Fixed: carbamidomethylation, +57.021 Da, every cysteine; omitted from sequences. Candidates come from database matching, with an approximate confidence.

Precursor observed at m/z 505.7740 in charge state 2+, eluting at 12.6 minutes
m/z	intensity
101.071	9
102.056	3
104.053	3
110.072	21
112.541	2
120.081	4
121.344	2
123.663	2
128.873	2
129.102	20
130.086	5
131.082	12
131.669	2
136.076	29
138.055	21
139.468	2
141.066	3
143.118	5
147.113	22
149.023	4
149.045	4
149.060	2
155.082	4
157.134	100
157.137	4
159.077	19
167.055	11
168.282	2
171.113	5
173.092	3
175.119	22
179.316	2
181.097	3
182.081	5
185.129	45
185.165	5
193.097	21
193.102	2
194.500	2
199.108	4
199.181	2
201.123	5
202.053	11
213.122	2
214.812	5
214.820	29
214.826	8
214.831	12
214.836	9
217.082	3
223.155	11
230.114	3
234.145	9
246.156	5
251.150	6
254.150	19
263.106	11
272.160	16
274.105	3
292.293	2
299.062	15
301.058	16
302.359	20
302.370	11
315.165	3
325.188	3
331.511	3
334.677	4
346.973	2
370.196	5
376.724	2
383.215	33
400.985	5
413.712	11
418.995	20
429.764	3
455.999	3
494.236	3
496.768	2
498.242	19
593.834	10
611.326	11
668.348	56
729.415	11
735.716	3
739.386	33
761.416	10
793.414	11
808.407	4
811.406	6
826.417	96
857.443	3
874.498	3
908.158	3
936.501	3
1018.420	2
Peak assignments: 175.119 (y1) | 246.156 (y2) | 383.215 (y3) | 498.242 (y4) | 611.326 (y5) | 668.348 (y6) | 334.677 (y6²⁺) | 739.386 (y7) | 370.196 (y7²⁺) | 826.417 (y8) | 413.712 (y8²⁺) | 185.129 (b2) | 272.160 (b3) | 808.407 (y8-H2O) | 254.150 (b3-H2O) | 325.188 (b4-H2O) | 157.134 (a2) | 496.768 (parent-H2O²⁺) | 131.082 (internal-SA-CO) | 141.066 (internal-SA-H2O) | 143.118 (internal-GL-CO) | 159.077 (internal-SA) | 171.113 (internal-GL) | 201.123 (internal-LS) | 110.072 (imm(H))
Proposed sequence: ALSAGLDHAR - 0.50; or AISAGLDHAR - 0.50
Observed mass: 1009.533 Da

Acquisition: This sample is of Legionella pneumophila origin. Proteolysis: trypsin. Spectra were recorded on Q Exactive using HCD fragmentation.